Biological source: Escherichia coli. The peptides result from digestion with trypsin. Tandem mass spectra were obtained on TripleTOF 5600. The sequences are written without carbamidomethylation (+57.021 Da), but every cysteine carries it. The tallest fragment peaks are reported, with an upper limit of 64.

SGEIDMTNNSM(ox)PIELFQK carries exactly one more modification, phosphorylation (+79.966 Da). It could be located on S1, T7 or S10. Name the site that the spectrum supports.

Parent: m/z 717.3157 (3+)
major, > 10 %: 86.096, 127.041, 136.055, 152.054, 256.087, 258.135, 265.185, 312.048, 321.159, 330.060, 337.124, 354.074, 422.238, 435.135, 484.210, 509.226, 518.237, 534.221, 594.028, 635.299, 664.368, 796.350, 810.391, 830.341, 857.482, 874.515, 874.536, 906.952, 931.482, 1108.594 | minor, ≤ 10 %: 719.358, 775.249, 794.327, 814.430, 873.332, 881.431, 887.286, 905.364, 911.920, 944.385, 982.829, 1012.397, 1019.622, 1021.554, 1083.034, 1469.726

b3 at 354.074 and y12 2+ at 719.358 will fit S1 but will not fit T7. The assignment to S1 agrees with b3 at 354.074, y12 2+ at 719.358 and y9 at 1108.594, while the assignment to S10 does not. S1 bears the modification, and the peptide is S(ph)GEIDMTNNSM(ox)PIELFQK.

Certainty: almost certain
Identified fragments: 86.096 [imm(L/I)]; 354.074 [b3]; 422.238 [y3]; 484.210 [b5-H3PO4]; 664.368 [y5]; 719.358 [y12 2+]; 830.341 [b8-H3PO4]; 857.482 [y7-NH3]; 874.515 [y7]; 944.385 [b9-H3PO4]; 1021.554 [y8]; 1108.594 [y9]